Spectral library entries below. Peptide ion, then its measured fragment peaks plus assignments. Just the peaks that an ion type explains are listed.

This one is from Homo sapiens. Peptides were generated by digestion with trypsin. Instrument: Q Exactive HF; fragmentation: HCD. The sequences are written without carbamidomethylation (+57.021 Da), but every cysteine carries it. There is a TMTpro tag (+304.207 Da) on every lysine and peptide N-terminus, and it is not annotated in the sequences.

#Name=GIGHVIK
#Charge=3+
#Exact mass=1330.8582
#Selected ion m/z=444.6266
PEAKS
110.072 [9999] Imm-H
532.342 [8534] b3+
564.404 [3601] y2+
451.320 [3376] y1+
335.204 [2131] b4++
475.320 [1337] b2+
669.401 [1197] b4+
663.473 [1000] y3+
362.236 [911] b1+
641.406 [702] a4+
167.093 [611] GH-CO internal
305.215 [599] intact tag
447.325 [428] a2+
195.088 [335] GH internal
209.140 [264] HV-CO internal
237.134 [222] HV internal
768.469 [197] b5+
384.738 [190] b5++
294.156 [177] GHV internal
504.345 [106] a3+
//
Confidence: 99%

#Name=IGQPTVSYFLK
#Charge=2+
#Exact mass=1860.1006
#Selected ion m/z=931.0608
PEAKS
603.380 [9999] b3+
451.321 [7074] y1+
418.299 [6977] b1+
1258.739 [4258] y8+
390.304 [3488] a1+
305.215 [3364] intact tag
961.570 [3328] y5+
711.474 [3310] y3+
564.405 [3142] y2+
475.321 [3053] b2+
575.385 [2989] a3+
900.551 [1859] b6+
874.538 [1734] y4+
801.482 [1545] b5+
1443.820 [1483] y10+
987.582 [1086] b7+
1297.714 [1006] b9+
1060.639 [987] y6+
1410.800 [760] b10+
1150.645 [726] b8+
872.555 [709] a6+
1132.633 [679] b8-H2O+
882.543 [635] b6-H2O+
969.573 [614] b7-H2O+
922.550 [474] precursor-NH3++
280.166 [422] PTV-H2O internal
136.076 [413] Imm-Y
1161.689 [411] y7+
783.472 [351] b5-H2O+
1240.729 [308] y8-H2O+
181.097 [307] PT-H2O internal
773.484 [294] a5+
1269.724 [287] a9+
385.210 [275] PTVS internal
695.340 [254] PTVSYF internal
922.057 [247] precursor-H2O++
199.108 [236] PT internal
298.176 [236] PTV internal
398.172 [236] SYF internal
1122.654 [223] a8+
856.521 [218] y4-H2O+
1369.769 [201] y9-NH3+
120.081 [193] Imm-F
700.432 [190] b4+
943.556 [173] y5-H2O+
548.273 [169] PTVSY internal
251.103 [164] SY internal
186.087 [159] GQ internal
171.113 [145] PT-CO internal
//
Confidence: 99%

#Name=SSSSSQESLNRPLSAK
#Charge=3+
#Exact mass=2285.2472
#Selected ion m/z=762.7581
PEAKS
819.527 [9999] y5+
997.477 [4908] b7+
451.320 [4730] y1+
609.390 [3967] y3+
392.246 [3542] b1+
305.215 [3428] intact tag
645.396 [3204] y9++
734.374 [2557] b11++
522.359 [2491] y2+
868.434 [2451] b6+
653.343 [2366] b4+
740.378 [1753] b5+
948.011 [1717] y15++
756.754 [1426] precursor-H2O+++
1084.510 [1353] b8+
566.311 [1279] b3+
1289.788 [1272] y9+
958.599 [1265] y6-NH3+
904.491 [1216] y14++
479.279 [1194] b2+
722.475 [1119] y4+
1089.670 [982] y7+
1418.833 [947] y10+
1197.596 [918] b9+
1311.633 [895] b10+
1202.757 [873] y8+
860.983 [870] y13++
635.332 [853] b4-H2O+
451.285 [777] a2+
722.360 [749] b5-H2O+
//
Confidence: 99%

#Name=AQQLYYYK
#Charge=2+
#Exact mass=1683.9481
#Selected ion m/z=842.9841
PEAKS
632.370 [9999] b3+
451.321 [9923] y1+
745.454 [8745] b4+
908.518 [8137] b5+
376.252 [7681] b1+
614.385 [7099] y2+
777.448 [6915] y3+
504.311 [5620] b2+
940.512 [5588] y4+
305.215 [4664] intact tag
1071.582 [4642] b6+
1053.597 [2484] y5+
348.257 [2395] a1+
717.459 [2156] a4+
604.374 [2071] a3+
1234.648 [1873] b7+
880.529 [1305] a5+
1043.588 [1154] a6+
136.076 [1107] Imm-Y
476.316 [1015] a2+
834.478 [992] precursor-NH3++
1309.718 [985] y7+
1181.653 [962] y6+
1292.689 [765] y7-NH3+
257.125 [605] QQ internal
370.209 [553] QQL internal
1164.632 [471] y6-NH3+
1206.644 [461] a7+
891.493 [394] b5-NH3+
833.980 [380] precursor-H2O++
728.428 [366] b4-NH3+
405.214 [313] QLY internal
101.071 [263] Imm-Q
//
Confidence: 99%

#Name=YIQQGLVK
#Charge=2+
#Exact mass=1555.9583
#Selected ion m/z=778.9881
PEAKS
468.278 [9999] b1+
451.321 [9408] y1+
581.363 [5164] b2+
720.495 [4491] y4+
709.422 [4175] b3+
1007.587 [3862] b6+
550.389 [3800] y2+
305.215 [3549] intact tag
440.284 [3249] a1+
1106.656 [3161] b7+
894.503 [2792] b5+
837.480 [2749] b4+
848.555 [2424] y5+
976.614 [2161] y6+
1089.702 [1862] y7+
959.589 [1417] y6-NH3+
831.528 [1266] y5-NH3+
663.474 [1243] y3+
770.474 [1179] precursor-NH3++
553.368 [1089] a2+
979.594 [1088] a6+
809.486 [754] a4+
681.426 [616] a3+
769.975 [413] precursor-H2O++
427.229 [371] IQQG internal
1078.659 [355] a7+
990.561 [232] b6-NH3+
257.125 [224] QQ internal
299.172 [212] QGL internal
877.480 [210] b5-NH3+
242.150 [190] IQ internal
//
Confidence: 99%